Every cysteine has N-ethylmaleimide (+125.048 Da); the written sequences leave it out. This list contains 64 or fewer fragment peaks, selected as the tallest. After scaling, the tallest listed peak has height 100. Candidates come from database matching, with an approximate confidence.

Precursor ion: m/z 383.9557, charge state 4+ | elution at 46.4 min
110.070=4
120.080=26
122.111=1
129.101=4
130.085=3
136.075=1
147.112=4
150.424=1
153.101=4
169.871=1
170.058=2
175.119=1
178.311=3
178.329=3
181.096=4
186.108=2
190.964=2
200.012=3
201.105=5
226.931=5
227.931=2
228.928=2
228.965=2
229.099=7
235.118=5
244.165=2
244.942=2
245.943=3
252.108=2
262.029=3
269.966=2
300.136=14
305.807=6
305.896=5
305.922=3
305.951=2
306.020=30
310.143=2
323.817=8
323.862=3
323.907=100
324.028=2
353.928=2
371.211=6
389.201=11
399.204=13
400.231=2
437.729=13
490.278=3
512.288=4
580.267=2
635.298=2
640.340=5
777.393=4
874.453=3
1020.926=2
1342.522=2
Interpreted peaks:
* 110.070 = imm. H
* 120.080 = imm. F
* 129.101 = y1-H2O
* 130.085 = y1-NH3
* 147.112 = y1
* 201.105 = a2
* 229.099 = b2
* 300.136 = b3
* 371.211 = a4
* 389.201 = y6^2+
* 399.204 = b4
* 437.729 = y7^2+
* 512.288 = b5
* 640.340 = y5
* 777.393 = y6
* 874.453 = y7
Best match: PMAVIFPHEHNLK - 0.99
Mods: none; Theoretical neutral mass: 1531.7970 Da; Matched intensity: 35%; Cleavages seen: 8 of 12; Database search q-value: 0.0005; Residues whose order the peaks leave open: P1-M2, E9-L12

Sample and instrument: The study covers Yarrowia lipolytica and Rhodotorula toruloides. Sample details: strain: IFO0880; material: cells; method: label-free data-dependent acquisition, Orbitrap Fusion Lumos. Digestion enzyme: trypsin. Fragmentation type: HCD.